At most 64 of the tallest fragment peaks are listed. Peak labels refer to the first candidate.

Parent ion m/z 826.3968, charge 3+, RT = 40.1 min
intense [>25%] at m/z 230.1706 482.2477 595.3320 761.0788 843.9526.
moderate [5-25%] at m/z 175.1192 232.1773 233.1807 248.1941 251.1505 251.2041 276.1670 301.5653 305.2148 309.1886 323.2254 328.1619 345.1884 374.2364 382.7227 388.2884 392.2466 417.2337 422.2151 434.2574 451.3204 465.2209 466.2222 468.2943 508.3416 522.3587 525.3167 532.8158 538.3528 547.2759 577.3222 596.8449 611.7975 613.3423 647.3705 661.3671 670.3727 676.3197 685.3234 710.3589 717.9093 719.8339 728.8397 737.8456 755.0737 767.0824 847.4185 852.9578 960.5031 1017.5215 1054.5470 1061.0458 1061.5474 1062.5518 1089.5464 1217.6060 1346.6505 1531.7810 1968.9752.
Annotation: y1 +R at 175.1192, y2 +T at 276.1670, b6^2 at 710.3589, y3-98 at 345.1884, y4-98 at 482.2477, y5-98 at 595.3320, y7-98 at 847.4185, y8-98 at 960.5031, y9-98 at 1089.5464, y10-98 at 1217.6060, y11-98 at 1346.6505, b3-98^2 at 468.2943, b4-98^2 at 532.8158, b5-98^2 at 596.8449, b6-98^2 at 661.3671, b7-98^2 at 717.9093, b9-98^2 at 843.9526, int LH at 251.1505, cleaved tag at 305.2148
ID: (+304.21)-S(+79.97)K(+304.21)EEQELHDIHS(+79.97)TR - almost certain
Modified residues: a TMTpro tag on the N-terminus, phosphorylation on S1, a TMTpro tag on K2 and phosphorylation on S12; Calculated mass: 2476.1646 Da; Precursor mass error: +1.6 ppm; Backbone bonds with an ion: 3 of 13; Protein's organism: Mus musculus; Precursor neutral mass: 2476.169 Da; Order taken from the database: S1-E6, L7-S12

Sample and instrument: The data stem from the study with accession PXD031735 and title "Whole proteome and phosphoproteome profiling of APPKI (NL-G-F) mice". The sample derives from Mus musculus. The sample: material: brain. The digesting enzyme was trypsin. How were the spectra acquired? On Q Exactive HF, using HCD.